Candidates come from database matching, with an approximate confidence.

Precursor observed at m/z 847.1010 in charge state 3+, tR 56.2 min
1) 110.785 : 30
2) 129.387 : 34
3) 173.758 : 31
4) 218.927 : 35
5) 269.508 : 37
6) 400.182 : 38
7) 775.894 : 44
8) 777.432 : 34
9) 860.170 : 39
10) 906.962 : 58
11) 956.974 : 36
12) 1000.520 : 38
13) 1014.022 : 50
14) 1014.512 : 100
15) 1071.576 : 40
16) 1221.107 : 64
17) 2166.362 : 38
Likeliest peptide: VGDQIDVYVVSKNESEGTIIMSR
Confidence: 60%
Matched peaks: 777.432 -> y7 | 775.894 -> y14^2 | 906.962 -> y16^2 | 1014.022 -> y18^2 | 400.182 -> b4

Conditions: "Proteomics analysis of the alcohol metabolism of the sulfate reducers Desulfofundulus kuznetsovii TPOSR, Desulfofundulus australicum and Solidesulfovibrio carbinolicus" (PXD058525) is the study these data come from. Conditions of this sample: material: cells; genotype: wild type; treatment: electron donor: ethanol; dose: 20 mM; medium: sulfate basal medium with cobalt and vitamin B12; time: mid-exponential phase. The digesting enzyme was trypsin. The instrument in this experiment was Orbitrap Exploris 480; ions were fragmented by HCD.